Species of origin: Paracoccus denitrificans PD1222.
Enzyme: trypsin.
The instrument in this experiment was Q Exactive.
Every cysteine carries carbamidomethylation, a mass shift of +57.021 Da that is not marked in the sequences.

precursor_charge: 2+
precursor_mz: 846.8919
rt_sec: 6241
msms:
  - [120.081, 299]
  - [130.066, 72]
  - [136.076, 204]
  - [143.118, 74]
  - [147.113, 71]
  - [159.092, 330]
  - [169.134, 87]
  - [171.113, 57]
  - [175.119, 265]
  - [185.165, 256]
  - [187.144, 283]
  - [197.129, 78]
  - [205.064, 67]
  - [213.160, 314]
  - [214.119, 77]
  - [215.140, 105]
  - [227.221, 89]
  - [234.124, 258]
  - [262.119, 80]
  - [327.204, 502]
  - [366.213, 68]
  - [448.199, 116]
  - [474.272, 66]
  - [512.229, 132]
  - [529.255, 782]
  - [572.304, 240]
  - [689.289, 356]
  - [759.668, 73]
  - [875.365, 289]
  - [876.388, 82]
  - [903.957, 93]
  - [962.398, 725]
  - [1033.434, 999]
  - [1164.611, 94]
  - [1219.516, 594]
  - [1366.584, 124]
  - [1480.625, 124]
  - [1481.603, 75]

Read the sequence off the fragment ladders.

Precursor m/z = 846.8919, charge = 2+, neutral mass = 1691.769 Da.

Series: y; read from: C-terminus; start: water plus a proton (19.018):
y1 175.119: +156.101 = R
y? 529.255: +354.136 = an unread stretch
y? 689.289: +160.034 = C(+57.02)
y? 875.365: +186.076 = W
y? 962.398: +87.033 = S
y? 1033.434: +71.036 = A
y? 1219.516: +186.082 = W
y? 1366.584: +147.068 = F
y? 1480.625: +114.041 = N
Remaining mass between the last y ion and MH+: 212.15 = a gap that could be L/I + V

b series, read from the N-terminus, starting from a proton (1.007):
b2 213.160: +212.153 = a gap that could be L/I + V
b3 327.204: +114.044 = N
b4 474.272: +147.068 = F

Together the steps give [212.153 Da]NFWASWC[354.136 Da]R, with each open stretch written as its mass.

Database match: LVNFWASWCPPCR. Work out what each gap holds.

LV accounts for the 212.153 gap (calc. 212.152).
PPC(+57.02) accounts for the 354.136 gap (calc. 354.136).
Calculated mass 1691.770 Da; observed 1691.769 Da.

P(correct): 99%
Fragment assignments: [(175.119, "y1+"), (529.255, "y4+"), (689.289, "y5+"), (875.365, "y6+"), (962.398, "y7+"), (1033.434, "y8+"), (1219.516, "y9+"), (1366.584, "y10+"), (1480.625, "y11+"), (213.160, "b2+"), (327.204, "b3+"), (474.272, "b4+"), (512.229, "y4-NH3+"), (185.165, "a2+"), (214.119, "VN internal"), (234.124, "NF-CO internal"), (262.119, "NF internal"), (448.199, "NFW internal"), (120.081, "immonium F"), (159.092, "immonium W")]